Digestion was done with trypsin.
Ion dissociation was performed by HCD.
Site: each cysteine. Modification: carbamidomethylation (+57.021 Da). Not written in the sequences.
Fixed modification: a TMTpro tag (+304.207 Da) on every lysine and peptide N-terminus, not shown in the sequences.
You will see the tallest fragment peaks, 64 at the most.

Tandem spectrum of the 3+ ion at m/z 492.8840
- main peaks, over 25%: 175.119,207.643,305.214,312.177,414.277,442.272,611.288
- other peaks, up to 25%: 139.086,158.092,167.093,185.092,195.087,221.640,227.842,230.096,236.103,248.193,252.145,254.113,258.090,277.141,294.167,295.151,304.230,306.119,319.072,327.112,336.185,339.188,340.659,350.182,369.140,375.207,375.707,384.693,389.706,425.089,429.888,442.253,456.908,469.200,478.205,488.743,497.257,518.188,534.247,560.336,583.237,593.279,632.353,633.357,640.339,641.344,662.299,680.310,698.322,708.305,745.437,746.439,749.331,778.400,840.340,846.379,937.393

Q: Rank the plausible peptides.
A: HPCS[Phospho]PSDHR
P(correct): 0.99
Other possibilities: nothing close

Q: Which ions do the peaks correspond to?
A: 158.092 = y1-NH3 | 175.119 = y1 | 185.092 = int. PS | 221.640 = b1++ | 230.096 = int. PC-CO | 258.090 = int. PC | 294.167 = y2-H2O | 295.151 = y2-NH3 | 305.214 = intact tag | 312.177 = y2 | 340.659 = y6-H3PO4++ | 350.182 = b3++ | 384.693 = b4-H3PO4++ | 414.277 = a1 | 425.089 = int. PCS[Phospho] | 442.272 = b1 | 469.200 = y8-H3PO4++ | 518.188 = y8++ | 534.247 = b7-H3PO4++ | 583.237 = b7++ | 593.279 = y5-H2O | 611.288 = y5 | 680.310 = y6-H3PO4 | 840.340 = y7-H3PO4 | 937.393 = y8-H3PO4